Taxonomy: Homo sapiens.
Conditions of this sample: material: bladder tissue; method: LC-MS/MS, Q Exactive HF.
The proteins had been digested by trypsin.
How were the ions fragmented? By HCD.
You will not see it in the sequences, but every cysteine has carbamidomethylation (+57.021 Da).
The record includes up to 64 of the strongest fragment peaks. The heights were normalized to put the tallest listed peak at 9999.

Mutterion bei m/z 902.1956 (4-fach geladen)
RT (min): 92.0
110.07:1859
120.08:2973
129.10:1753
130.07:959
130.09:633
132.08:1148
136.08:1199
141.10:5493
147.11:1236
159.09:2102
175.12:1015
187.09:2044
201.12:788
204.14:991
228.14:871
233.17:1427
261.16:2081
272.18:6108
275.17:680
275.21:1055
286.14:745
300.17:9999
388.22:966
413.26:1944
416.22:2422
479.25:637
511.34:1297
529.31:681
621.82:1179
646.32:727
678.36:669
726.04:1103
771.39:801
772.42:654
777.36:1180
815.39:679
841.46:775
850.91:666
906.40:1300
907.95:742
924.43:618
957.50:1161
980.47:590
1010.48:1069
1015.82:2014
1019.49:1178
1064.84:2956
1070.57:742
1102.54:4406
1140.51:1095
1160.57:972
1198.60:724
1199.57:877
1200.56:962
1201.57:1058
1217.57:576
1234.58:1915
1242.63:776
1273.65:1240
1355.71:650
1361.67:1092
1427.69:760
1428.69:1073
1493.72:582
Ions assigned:
- 147.11: y1 +K
- 275.21: y2 +K
- 511.34: y4 +HV
- 841.46: y7 +SQD
- 1198.60: y10 +EDI
- 1361.67: y11 +Y
- 815.39: y13 2+ +HM
- 1015.82: y25 3+
- 1064.84: y26 3+ +F
- 1102.54: y27 3+ +L
- 300.17: b2 +LW
- 413.26: b3 +L
- 129.10: y1-H2O
- 130.09: y1-NH3
- 646.32: b10-NH3 2+
- 272.18: a2
- 201.12: int(TV)
- 233.17: int(LF-CO)
- 261.16: int(LF)
- 110.07: immonium H
- 120.08: immonium F
- 136.08: immonium Y
- 159.09: immonium W
Ranked matches:
* LWLFGYDEQRQPLTVEHMYEDISQDHVKK isolated at M+1 (0.90)
Modifications: none; Chemical formula: C163H242N42O49S; Calculated monoisotopic mass: 3603.7457 Da; Share of listed intensity explained: 53%; Protein match: Ubiquitin-like-conjugating enzyme ATG3 (ATG3, Q9NT62); Position in protein: 215-243; Measured neutral mass: 3604.753 Da (M+1 peak)